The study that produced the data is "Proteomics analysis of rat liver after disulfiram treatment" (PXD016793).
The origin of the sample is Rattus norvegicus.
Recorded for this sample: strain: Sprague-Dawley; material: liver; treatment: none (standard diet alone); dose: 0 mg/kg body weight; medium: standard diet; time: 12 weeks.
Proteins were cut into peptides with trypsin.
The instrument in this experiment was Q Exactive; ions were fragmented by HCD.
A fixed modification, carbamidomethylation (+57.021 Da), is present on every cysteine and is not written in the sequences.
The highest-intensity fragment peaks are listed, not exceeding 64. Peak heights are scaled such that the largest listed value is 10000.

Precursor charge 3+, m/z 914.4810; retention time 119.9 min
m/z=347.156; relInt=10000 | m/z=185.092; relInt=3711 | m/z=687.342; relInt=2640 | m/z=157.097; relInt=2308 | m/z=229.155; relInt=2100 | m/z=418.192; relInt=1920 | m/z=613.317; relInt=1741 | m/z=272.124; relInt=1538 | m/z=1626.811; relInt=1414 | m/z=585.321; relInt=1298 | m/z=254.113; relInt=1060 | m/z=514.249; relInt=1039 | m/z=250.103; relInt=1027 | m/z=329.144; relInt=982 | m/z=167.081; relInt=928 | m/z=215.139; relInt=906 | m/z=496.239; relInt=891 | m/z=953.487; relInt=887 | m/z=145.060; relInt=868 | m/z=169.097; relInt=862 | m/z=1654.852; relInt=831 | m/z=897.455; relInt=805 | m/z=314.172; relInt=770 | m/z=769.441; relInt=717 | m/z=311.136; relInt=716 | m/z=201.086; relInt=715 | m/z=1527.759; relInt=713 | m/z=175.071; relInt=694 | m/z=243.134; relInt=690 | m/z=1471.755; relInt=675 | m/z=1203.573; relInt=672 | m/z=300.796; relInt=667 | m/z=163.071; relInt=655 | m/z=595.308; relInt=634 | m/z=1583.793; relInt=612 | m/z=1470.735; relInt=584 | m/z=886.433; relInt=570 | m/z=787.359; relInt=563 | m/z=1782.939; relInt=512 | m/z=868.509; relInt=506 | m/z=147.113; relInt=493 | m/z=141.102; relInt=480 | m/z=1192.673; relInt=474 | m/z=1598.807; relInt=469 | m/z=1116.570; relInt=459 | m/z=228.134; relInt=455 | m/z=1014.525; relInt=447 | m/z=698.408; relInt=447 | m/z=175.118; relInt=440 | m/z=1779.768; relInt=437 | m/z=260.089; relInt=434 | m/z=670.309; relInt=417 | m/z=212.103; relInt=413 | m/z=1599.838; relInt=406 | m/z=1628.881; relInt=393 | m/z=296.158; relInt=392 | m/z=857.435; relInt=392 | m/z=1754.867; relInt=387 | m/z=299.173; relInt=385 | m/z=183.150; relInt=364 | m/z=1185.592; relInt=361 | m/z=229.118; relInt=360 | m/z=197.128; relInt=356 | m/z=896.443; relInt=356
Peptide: ELAEAVKPN(+0.98)YSPNIVKEDLVLAPSSG (fairly confident, 90%)
Molecular formula: C122H197N29O42
Calculated mass: 2740.4171 Da
Precursor mass error: +1.5 ppm
Share of listed intensity explained: 68%
Protein's organism: Rattus norvegicus
Neutral mass: 2740.421 Da
Stretches of unproven order: E1-L2, E4-A5, K7-N9, P12-I14, K16-L21, S25-G26
Identified fragments:
141.102 internal-AP-CO
145.060 y2-H2O
157.097 internal-SP-CO
163.071 y2
167.081 internal-SP-H2O
169.097 internal-AP
175.071 internal-SS
185.092 internal-SP
201.086 internal-AE
212.103 internal-PN
215.139 a2
228.134 internal-NI
229.118 internal-DL
243.134 b2
250.103 y3
254.113 internal-AEA-H2O
272.124 internal-AEA
296.158 b3-H2O
314.172 b3
329.144 y4-H2O
347.156 y4
418.192 y5
496.239 b5-H2O
514.249 b5
585.321 a6
595.308 b6-H2O
613.317 b6
953.487 b9
1116.570 b10
1185.592 b11-H2O
1203.573 b11
1527.759 b14
1626.811 b15